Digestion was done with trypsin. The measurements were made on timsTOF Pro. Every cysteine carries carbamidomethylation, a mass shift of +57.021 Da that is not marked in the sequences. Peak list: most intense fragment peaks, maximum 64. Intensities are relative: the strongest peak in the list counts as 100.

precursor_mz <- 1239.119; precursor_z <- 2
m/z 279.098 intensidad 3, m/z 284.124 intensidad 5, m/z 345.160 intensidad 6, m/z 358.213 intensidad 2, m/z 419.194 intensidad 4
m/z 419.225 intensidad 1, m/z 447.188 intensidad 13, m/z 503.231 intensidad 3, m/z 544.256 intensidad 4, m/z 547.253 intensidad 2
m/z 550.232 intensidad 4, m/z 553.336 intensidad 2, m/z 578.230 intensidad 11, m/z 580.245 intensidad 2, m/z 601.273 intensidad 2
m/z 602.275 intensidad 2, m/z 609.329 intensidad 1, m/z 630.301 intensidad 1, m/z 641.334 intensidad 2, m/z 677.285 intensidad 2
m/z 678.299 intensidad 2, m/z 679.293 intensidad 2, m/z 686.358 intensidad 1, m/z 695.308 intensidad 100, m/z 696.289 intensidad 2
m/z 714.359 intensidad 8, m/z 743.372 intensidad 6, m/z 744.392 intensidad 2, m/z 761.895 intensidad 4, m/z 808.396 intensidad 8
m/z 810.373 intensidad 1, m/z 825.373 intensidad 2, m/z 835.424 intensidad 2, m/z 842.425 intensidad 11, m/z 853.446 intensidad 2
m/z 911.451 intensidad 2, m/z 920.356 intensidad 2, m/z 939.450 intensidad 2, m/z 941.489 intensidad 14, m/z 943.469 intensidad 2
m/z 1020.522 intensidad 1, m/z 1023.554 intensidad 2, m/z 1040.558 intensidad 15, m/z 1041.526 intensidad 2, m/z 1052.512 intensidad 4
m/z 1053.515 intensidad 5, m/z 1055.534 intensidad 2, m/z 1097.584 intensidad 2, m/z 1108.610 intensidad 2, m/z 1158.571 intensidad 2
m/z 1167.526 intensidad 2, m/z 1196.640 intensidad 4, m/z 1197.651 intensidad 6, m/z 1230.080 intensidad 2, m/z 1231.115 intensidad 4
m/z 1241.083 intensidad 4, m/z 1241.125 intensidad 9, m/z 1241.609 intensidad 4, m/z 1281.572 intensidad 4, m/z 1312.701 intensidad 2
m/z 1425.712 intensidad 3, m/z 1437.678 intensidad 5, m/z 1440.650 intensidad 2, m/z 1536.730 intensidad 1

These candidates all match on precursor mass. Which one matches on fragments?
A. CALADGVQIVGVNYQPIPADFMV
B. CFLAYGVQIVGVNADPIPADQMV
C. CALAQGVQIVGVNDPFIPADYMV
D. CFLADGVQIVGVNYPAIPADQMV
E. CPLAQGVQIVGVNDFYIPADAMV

Result: C, CALAQGVQIVGVNDPFIPADYMV.

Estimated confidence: 99%
Peak labels:
695.308,y6
808.396,y7
1052.512,y9
1167.526,y10
1281.572,y11
1437.678,y13
1536.730,y14
345.160,b3
544.256,b5
601.273,b6
941.489,b9
1040.558,b10
1097.584,b11
1196.640,b12
1425.712,b14
580.245,y5-H2O
677.285,y6-H2O
279.098,internal DY
284.124,internal PAD
358.213,internal PFI
447.188,internal PADY
578.230,internal PADYM
641.334,internal PFIPAD
1053.515,y9 M+1